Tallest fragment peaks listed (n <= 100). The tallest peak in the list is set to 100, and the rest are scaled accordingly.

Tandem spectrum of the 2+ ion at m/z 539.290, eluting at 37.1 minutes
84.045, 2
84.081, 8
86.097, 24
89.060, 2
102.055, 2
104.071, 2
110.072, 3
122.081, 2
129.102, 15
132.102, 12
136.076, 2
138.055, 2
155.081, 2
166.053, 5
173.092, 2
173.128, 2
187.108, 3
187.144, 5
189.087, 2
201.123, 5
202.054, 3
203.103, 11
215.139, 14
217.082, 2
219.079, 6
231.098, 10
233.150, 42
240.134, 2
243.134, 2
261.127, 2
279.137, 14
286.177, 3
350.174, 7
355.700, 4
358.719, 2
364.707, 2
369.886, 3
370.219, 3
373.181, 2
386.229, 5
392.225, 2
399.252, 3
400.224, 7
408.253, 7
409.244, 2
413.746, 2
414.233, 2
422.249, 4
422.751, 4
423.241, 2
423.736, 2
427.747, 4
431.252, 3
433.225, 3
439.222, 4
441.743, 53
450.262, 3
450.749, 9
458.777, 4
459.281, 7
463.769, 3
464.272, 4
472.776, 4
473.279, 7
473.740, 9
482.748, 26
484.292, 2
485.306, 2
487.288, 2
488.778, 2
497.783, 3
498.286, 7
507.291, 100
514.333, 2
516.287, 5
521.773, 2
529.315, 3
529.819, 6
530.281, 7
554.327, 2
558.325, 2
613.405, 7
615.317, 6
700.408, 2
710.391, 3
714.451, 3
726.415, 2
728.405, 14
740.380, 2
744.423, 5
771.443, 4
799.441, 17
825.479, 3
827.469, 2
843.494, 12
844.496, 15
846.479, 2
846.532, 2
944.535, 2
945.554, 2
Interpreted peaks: 132.102 y1, 279.137 y2, 350.174 y3, 431.252 y7 2+, 217.082 b2, 373.181 b3, 615.317 b5, 728.405 b6, 364.707 b6 2+, 799.441 b7, 400.224 b7 2+, 473.740 b8 2+, 215.139 y2-CH4SO, 261.127 y2-H2O, 286.177 y3-CH4SO, 399.252 y7-CH4SO 2+, 710.391 b6-H2O, 355.700 b6-H2O 2+, 189.087 a2, 700.408 a6, 771.443 a7, 507.291 p-CH4SO 2+, 530.281 p-H2O 2+, 84.045 immonium E-H2O, 84.081 immonium K-NH3, 86.097 immonium L/I, 102.055 immonium E
Call: SERNKLAM(+15.99)L
ID confidence: 0.99
Theoretical neutral mass: 1076.5648 Da
Intensity explained: 41%
Bond coverage: 6 of 8
Protein: eIF5-mimic protein 2 (BZW1, Q7L1Q6)
Protein positions: 145-153
Precursor neutral mass: 1076.565 Da
Order not fixed by the main ion series: S1-E2, N4-K5

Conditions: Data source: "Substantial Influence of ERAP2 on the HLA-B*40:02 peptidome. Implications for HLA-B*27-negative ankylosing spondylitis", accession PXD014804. Organism: Homo sapiens. The analysis was done without digesting the sample with a protease. Measured on Q Exactive (HCD).